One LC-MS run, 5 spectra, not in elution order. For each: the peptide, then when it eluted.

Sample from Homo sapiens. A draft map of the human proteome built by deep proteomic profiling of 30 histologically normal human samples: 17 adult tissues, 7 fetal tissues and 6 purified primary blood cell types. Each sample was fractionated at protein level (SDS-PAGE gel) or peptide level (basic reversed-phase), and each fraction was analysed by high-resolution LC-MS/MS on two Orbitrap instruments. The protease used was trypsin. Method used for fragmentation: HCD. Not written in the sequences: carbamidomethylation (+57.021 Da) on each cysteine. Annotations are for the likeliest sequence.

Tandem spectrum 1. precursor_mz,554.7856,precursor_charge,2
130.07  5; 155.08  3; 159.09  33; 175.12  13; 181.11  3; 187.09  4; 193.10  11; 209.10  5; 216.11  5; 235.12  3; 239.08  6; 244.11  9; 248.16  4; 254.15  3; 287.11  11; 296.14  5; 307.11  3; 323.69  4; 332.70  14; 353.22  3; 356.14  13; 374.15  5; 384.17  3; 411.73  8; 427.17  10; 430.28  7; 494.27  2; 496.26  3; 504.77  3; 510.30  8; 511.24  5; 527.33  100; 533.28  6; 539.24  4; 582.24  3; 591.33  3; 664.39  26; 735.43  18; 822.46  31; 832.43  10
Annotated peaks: 175.12 [y1+ +R], 430.28 [y4+ +GVV], 527.33 [y5+ +P], 664.39 [y6+ +H], 332.70 [y6++], 735.43 [y7+ +A], 822.46 [y8+ +S], 411.73 [y8++], 504.77 [y9++ +W], 287.11 [b2+ +(+43.01)-GW], 374.15 [b3+ +S], 582.24 [b5+ +AH], 510.30 [y5-NH3+], 496.26 [y9-NH3++], 356.14 [b3-H2O+], 427.17 [b4-H2O+], 155.08 [int(PG)], 181.11 [int(AH-CO)], 209.10 [int(AH)], 235.12 [int(HP)], 254.15 [int(PGV)], 296.14 [int(SAH)], 353.22 [int(PGVV)], 159.09 [imm(W)]
Assignment: (+43.01)-GWSAHPGVVR 0.99
Retention time: 34.1 min

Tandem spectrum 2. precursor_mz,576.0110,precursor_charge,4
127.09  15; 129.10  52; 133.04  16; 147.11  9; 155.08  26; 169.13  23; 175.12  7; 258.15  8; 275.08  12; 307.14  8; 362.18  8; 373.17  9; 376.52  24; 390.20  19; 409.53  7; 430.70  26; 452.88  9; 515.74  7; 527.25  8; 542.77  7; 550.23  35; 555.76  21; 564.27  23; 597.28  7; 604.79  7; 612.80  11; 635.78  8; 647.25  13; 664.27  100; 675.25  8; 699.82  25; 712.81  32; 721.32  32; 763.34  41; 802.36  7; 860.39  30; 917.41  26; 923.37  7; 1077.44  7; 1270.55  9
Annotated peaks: 147.11 [y1+ +K], 390.20 [y3+ +NE], 550.23 [y4+ +C], 664.27 [y5+ +N], 763.34 [y6+ +V], 860.39 [y7+ +P], 430.70 [y7++], 917.41 [y8+ +G], 1077.44 [y9+ +C], 515.74 [b9++], 564.27 [b10++ +P], 376.52 [b10+++], 612.80 [b11++ +P], 721.32 [b13++ +CG], 129.10 [y1-H2O+], 258.15 [y2-H2O+], 373.17 [y3-NH3+], 647.25 [y5-NH3+], 555.76 [b10-NH3++], 712.81 [b13-NH3++], 127.09 [int(GP-CO)], 155.08 [int(GP)], 275.08 [int(NC)], 133.04 [imm(C(cam))]
Assignment: (+43.01)-KKGEDEDKGPPCGPVNCNEK 0.99
Retention time: 14.4 min

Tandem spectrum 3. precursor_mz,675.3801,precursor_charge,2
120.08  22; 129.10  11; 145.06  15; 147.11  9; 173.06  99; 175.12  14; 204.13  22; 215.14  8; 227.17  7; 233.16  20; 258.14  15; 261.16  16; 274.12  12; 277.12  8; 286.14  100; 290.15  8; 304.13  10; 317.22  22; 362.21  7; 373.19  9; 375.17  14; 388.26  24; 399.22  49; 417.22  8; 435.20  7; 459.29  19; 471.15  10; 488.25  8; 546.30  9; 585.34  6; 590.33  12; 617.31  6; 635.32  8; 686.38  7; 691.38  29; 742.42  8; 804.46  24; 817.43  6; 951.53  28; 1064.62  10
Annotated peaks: 147.11 [y1+ +K], 204.13 [y2+ +G], 317.22 [y3+ +L], 388.26 [y4+ +A], 459.29 [y5+ +A], 590.33 [y6+ +M], 691.38 [y7+ +T], 804.46 [y8+ +L], 951.53 [y9+ +F], 1064.62 [y10+ +L], 173.06 [b1+ +(+43.01)-E], 286.14 [b2+ +I], 399.22 [b3+ +L], 546.30 [b4+ +F], 129.10 [y1-H2O+], 742.42 [b6-H2O+], 145.06 [a1+], 258.14 [a2+], 215.14 [int(LT)], 227.17 [int(IL)], 233.16 [int(LF-CO)], 261.16 [int(LF)], 274.12 [int(MAA)], 304.13 [int(TMA)], 362.21 [int(FLT)], 375.17 [int(TMAA)], 417.22 [int(LTMA)], 120.08 [imm(F)]
Assignment: (+43.01)-EILFLTMAALGK 0.99
Retention time: 82.7 min

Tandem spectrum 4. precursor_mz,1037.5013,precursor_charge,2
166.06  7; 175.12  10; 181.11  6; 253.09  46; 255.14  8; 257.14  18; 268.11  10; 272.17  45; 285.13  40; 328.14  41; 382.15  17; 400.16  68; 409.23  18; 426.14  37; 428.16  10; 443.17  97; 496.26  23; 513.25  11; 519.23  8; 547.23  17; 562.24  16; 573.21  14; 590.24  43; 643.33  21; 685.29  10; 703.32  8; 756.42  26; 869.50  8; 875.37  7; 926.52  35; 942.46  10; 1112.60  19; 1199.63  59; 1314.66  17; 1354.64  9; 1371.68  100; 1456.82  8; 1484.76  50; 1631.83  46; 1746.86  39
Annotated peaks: 175.12 [y1+ +R], 272.17 [y2+ +P], 409.23 [y3+ +H], 496.26 [y4+ +S], 643.33 [y5+ +F], 756.42 [y6+ +L], 869.50 [y7+ +I], 926.52 [y8+ +G], 1112.60 [y9+ +W], 1199.63 [y10+ +S], 1314.66 [y11+ +D], 1371.68 [y12+ +G], 1484.76 [y13+ +L], 1631.83 [y14+ +F], 1746.86 [y15+ +D], 942.46 [y16++ +H], 328.14 [b2+ +(+43.01)-FH], 443.17 [b3+ +D], 590.24 [b4+ +F], 703.32 [b5+ +L], 875.37 [b7+ +GD], 255.14 [y2-NH3+], 1354.64 [y12-NH3+], 562.24 [a4+], 253.09 [int(HD)], 400.16 [int(HDF)], 513.25 [int(HDFL)]
Assignment: (+43.01)-FHDFLGDSWGILFSHPR 0.99
Retention time: 77.1 min

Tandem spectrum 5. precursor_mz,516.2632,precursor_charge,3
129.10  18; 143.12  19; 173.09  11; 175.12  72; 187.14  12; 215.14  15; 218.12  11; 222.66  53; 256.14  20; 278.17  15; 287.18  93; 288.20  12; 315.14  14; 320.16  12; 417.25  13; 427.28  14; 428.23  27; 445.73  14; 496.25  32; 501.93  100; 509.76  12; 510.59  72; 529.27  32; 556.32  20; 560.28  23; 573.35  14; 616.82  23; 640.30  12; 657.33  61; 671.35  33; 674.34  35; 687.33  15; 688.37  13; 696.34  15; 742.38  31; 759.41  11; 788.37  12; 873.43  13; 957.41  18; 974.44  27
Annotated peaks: 175.12 [y1+ +R], 222.66 [y3++ +LR], 573.35 [y4+ +E], 287.18 [y4++], 688.37 [y5+ +D], 759.41 [y6+ +A], 445.73 [y7++ +M], 509.76 [y8++ +Q], 560.28 [y9++ +T], 616.82 [y10++ +L], 674.34 [y11++ +D], 315.14 [b2+ +(+43.01)-RD], 428.23 [b3+ +L], 529.27 [b4+ +T], 657.33 [b5+ +Q], 788.37 [b6+ +M], 974.44 [b8+ +AD], 427.28 [y3-NH3+], 556.32 [y4-NH3+], 278.17 [y4-H2O++], 671.35 [y5-NH3+], 742.38 [y6-NH3+], 873.43 [y7-NH3+], 256.14 [b4-H2O++], 640.30 [b5-NH3+], 320.16 [b5-H2O++], 957.41 [b8-NH3+], 510.59 [p-NH3+++], 187.14 [int(LT-CO)], 215.14 [int(LT)]
Assignment: (+43.01)-RDLTQMADELRR 0.99
Retention time: 50.7 min